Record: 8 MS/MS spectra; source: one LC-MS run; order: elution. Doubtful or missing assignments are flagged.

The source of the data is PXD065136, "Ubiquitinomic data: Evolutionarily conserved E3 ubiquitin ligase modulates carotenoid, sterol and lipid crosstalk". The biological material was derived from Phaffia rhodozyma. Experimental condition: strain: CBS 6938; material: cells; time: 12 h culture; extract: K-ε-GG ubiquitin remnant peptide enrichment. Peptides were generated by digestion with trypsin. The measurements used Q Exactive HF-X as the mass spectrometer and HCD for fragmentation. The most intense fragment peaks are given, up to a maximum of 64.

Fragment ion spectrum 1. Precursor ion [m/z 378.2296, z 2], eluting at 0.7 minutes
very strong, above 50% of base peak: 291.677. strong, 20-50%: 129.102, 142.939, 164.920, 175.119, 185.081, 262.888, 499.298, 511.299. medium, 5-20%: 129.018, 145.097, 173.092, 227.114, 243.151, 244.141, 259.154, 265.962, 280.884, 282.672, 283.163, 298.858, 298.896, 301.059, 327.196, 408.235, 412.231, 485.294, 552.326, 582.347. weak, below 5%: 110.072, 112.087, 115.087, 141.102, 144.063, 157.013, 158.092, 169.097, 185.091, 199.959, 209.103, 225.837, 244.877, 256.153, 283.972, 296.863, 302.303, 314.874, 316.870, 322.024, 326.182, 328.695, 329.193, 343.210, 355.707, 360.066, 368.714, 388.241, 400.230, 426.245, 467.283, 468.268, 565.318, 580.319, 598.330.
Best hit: no confident match
Precursor neutral mass: 754.445 Da

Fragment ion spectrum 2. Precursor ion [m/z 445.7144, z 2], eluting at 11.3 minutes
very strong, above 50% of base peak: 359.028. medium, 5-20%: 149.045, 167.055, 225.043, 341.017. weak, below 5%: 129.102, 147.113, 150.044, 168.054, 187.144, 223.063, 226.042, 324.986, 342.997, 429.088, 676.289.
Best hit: TLEDQER
Confidence: low, 55%
Alternative assignments: none
Precursor neutral mass: 889.414 Da
Ions assigned: {"y5": 676.289, "a2": 187.144}

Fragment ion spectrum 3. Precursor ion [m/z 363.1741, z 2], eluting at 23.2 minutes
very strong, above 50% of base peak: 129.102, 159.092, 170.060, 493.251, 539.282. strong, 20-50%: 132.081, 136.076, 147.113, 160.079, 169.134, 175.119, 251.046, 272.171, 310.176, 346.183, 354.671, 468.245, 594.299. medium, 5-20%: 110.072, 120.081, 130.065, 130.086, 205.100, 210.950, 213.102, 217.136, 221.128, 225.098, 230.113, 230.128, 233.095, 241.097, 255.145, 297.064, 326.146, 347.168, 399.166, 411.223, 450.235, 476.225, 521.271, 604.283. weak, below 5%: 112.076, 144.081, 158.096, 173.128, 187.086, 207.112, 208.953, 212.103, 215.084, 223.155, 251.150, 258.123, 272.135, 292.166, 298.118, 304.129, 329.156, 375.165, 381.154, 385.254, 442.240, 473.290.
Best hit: no confident match
Precursor neutral mass: 724.334 Da

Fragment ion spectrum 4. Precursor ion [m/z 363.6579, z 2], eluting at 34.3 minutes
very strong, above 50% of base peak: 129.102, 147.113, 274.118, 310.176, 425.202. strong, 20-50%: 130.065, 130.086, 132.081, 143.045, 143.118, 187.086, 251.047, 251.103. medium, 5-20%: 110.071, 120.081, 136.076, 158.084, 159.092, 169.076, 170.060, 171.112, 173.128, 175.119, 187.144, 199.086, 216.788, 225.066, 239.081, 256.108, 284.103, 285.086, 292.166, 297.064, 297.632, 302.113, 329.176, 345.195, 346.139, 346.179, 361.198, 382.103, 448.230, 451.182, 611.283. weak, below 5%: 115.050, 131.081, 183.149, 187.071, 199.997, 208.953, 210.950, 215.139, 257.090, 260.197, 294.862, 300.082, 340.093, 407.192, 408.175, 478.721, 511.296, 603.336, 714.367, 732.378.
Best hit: not identified
Precursor neutral mass: 725.301 Da

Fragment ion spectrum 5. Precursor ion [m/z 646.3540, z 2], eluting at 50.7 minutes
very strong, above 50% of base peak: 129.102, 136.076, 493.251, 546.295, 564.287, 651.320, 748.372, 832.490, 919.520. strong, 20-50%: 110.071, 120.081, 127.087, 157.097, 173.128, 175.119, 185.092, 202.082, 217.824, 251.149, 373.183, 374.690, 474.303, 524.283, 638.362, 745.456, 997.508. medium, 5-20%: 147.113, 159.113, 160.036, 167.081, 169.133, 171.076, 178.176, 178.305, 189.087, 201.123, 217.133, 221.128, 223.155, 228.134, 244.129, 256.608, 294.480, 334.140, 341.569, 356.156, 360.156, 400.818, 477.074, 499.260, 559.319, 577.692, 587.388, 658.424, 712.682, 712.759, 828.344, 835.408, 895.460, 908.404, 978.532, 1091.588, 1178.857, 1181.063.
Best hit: SLPVEK[GG]YVSR
Confidence: low, 40%
Alternative assignments: none
Precursor neutral mass: 1290.693 Da
Ions assigned: {"y1": 175.119, "y4": 524.283, "y6": 895.460, "y8": 1091.588, "y8++": 546.295, "b2": 201.123, "a2": 173.128, "Y immonium": 136.076}

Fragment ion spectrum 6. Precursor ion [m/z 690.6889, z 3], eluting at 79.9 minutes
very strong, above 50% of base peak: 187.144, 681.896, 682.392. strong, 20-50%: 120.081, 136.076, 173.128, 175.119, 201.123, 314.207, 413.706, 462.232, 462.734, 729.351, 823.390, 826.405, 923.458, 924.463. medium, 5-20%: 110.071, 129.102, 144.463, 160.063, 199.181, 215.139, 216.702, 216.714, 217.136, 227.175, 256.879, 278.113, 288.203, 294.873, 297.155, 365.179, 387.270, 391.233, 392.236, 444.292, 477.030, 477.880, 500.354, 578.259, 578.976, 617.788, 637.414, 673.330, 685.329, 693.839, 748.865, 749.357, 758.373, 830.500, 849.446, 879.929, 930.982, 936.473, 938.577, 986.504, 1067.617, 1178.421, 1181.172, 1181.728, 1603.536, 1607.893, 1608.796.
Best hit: TLDSGALLVYNPPPSAPSDR
Confidence: high, 90%
Alternative assignments: none
Protein match: Ribosomal protein L20, mitochondrial (A0A0F7SJE0)
Precursor neutral mass: 2069.045 Da
Ions assigned: {"y1": 175.119, "y7": 729.351, "y7++": 365.179, "y8": 826.405, "y8++": 413.706, "y9": 923.458, "y9++": 462.232, "b2": 215.139, "a2": 187.144, "Y immonium": 136.076, "y9++ isotope": 462.734, "y9 isotope": 924.463}

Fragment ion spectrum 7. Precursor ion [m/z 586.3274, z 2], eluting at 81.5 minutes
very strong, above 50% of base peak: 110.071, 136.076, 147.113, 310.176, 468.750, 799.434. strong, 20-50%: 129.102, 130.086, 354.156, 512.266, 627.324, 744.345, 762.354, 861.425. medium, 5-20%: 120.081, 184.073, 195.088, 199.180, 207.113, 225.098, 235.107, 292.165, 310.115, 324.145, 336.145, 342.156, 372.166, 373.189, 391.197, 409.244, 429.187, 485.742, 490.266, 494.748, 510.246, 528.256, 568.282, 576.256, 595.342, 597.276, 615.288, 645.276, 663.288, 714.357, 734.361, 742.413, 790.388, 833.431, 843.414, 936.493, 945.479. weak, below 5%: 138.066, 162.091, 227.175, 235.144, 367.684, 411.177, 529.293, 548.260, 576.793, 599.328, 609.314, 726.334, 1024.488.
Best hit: unassigned
Precursor neutral mass: 1170.640 Da

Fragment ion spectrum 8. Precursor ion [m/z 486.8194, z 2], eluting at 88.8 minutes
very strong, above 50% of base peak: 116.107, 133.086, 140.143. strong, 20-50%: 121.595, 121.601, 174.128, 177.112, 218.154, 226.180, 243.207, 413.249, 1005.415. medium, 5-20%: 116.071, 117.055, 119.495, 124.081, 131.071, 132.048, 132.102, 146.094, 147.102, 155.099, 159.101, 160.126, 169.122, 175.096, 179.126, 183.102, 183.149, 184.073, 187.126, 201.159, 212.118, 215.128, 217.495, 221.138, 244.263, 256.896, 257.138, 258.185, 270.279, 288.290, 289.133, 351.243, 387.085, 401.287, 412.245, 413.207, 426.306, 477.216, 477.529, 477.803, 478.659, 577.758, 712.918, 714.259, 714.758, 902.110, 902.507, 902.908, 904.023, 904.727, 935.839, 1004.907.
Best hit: no reliable match
Precursor neutral mass: 971.624 Da